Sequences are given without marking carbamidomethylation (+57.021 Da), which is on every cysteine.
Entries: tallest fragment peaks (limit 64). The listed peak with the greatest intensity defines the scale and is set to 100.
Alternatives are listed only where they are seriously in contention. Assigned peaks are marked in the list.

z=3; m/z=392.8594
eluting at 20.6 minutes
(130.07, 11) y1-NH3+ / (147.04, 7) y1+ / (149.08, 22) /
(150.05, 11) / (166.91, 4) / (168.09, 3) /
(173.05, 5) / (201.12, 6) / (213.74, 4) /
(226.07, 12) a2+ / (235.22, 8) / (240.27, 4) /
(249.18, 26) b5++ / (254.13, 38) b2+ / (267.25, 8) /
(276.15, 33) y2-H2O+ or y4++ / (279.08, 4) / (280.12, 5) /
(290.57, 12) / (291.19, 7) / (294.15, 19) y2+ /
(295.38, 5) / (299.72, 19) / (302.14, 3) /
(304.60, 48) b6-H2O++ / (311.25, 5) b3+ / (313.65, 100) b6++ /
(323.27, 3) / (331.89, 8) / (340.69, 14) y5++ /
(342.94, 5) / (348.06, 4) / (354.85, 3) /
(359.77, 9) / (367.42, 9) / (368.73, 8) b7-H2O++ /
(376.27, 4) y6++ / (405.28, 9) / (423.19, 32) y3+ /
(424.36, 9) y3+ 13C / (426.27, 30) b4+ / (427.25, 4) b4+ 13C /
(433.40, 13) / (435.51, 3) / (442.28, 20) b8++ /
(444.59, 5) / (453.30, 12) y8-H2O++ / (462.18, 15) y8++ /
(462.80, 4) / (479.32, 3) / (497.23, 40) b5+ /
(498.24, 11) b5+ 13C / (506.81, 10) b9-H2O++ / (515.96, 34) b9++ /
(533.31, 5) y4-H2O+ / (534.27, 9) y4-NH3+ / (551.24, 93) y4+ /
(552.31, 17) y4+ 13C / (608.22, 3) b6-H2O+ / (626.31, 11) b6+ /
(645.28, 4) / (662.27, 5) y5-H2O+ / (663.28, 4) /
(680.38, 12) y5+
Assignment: RPGDAEQEFK [65%] / RPGDEAQEFK [10%]
Measured neutral mass: 1175.556 Da

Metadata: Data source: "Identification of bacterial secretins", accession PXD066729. The sample: organism: Limnospira platensis (Arthrospira platensis); material: cell envelope. Enzyme: trypsin. For these measurements the instrument was LTQ Orbitrap Elite and fragmentation was done by CID. Fragment tolerance: 0.5 m/z.